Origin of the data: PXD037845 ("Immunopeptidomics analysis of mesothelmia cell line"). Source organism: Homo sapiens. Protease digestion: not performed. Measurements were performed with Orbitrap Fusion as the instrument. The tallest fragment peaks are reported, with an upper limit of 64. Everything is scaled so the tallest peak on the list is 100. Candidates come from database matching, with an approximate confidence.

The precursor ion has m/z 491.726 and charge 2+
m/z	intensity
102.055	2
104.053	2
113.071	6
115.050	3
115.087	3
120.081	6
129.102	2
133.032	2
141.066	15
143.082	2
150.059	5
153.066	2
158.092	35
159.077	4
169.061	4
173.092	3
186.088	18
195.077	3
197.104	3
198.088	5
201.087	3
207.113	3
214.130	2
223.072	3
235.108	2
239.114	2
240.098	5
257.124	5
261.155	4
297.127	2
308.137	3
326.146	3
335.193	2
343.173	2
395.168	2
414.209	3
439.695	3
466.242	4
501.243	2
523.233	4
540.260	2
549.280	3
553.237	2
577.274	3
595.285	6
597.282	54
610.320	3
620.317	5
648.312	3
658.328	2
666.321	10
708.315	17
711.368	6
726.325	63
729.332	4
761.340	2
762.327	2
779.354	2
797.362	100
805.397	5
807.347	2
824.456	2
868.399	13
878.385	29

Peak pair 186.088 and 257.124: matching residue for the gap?
Delta = 71.036; match: alanine (A) (residue mass 71.037).

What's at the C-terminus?
Residue: methionine (M).

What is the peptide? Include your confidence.
NAAEGRSFM, probability 0.99

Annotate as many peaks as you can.
150.059  y1
297.127  y2
540.260  y4
597.282  y5
726.325  y6
797.362  y7
868.399  y8
186.088  b2
257.124  b3
523.233  y4-NH3
708.315  y6-H2O
779.354  y7-H2O
169.061  b2-NH3
239.114  b3-H2O
240.098  b3-NH3
158.092  a2
115.087  int(AA-CO)
143.082  int(AA)
173.092  int(AE-CO)
201.087  int(AE)
207.113  int(SF-CO)
214.130  int(GR)
235.108  int(SF)
343.173  int(EGR)
414.209  int(AEGR)
102.055  immonium E
104.053  immonium M
120.081  immonium F

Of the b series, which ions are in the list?
b2 and b3.

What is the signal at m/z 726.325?
The ion at m/z 726.325 is y6, corresponding to the last 6 residues (EGRSFM), charge 1+.

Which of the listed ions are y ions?
y1, y2, y4, y5, y6, y7 and y8.